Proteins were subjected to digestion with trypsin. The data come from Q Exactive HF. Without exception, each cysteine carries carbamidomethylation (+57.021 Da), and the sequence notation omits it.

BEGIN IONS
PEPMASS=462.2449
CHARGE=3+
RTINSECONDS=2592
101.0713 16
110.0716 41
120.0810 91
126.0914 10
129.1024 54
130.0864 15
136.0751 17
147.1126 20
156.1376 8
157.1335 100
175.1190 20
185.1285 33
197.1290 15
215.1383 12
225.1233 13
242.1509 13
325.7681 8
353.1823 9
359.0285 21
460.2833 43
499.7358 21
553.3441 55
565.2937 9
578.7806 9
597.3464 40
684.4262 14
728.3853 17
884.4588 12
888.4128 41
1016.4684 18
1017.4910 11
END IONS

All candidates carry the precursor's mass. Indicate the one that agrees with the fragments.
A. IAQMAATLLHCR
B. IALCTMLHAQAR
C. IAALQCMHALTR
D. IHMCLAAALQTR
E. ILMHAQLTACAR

The answer is C.

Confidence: high, 99%
What each peak is:
101.0713,immonium Q
110.0716,immonium H
157.1335,a2
175.1190,y1
185.1285,b2
197.1290,internal-LT-H2O
215.1383,internal-LT
242.1509,internal-LQ
460.2833,y4
499.7358,y8-H2O++
565.2937,y9++
597.3464,y5
728.3853,y6
888.4128,y7
1016.4684,y8